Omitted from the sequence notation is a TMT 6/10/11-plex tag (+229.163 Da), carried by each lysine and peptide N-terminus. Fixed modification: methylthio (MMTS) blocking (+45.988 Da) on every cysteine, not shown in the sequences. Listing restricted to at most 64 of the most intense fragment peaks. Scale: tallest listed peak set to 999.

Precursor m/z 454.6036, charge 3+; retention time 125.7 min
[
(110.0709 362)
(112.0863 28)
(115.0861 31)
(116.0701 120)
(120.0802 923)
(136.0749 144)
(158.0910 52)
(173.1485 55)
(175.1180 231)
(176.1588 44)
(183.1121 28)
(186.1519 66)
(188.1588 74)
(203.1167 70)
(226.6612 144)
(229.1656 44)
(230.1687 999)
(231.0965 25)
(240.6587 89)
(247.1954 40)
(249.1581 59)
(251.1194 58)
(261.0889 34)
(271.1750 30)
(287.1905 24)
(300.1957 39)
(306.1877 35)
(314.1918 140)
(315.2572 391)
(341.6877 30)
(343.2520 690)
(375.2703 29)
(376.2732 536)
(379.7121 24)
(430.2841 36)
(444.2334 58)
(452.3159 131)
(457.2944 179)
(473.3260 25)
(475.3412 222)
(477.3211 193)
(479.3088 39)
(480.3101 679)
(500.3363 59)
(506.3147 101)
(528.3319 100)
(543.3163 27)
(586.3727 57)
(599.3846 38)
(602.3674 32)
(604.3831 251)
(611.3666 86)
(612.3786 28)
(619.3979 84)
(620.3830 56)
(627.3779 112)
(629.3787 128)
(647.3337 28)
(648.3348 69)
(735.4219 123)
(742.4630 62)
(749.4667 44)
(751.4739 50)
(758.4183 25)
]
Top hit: LHFMEVK (confidence 99%)
Modified residues: only the fixed ones
Formula: C58[13C]8H106N12[15N]2O14S
Calculated monoisotopic mass: 1360.7943 Da
Precursor mass error: -3.9 ppm
Matched intensity: 67%
Residues the ladder does not order: none
Matched peaks: imm(H) (110.0709), imm(F) (120.0802), whole tag (230.1687), b2^2 (240.6587), internal ME (261.0889), b3^2 (314.1918), a1 (315.2572), b1 (343.2520), y1 (376.2732), b4^2 (379.7121), b5^2 (444.2334), a2 (452.3159), y2 (475.3412), b2 (480.3101), y3-18 (586.3727), a3 (599.3846), y3 (604.3831), b3 (627.3779), y4 (735.4219), b4 (758.4183)

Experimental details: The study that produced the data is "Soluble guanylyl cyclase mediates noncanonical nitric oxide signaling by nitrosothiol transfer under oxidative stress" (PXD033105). Organisms in this study: Mus musculus and Rattus norvegicus. Digestion: trypsin. Instrument used: Q Exactive HF.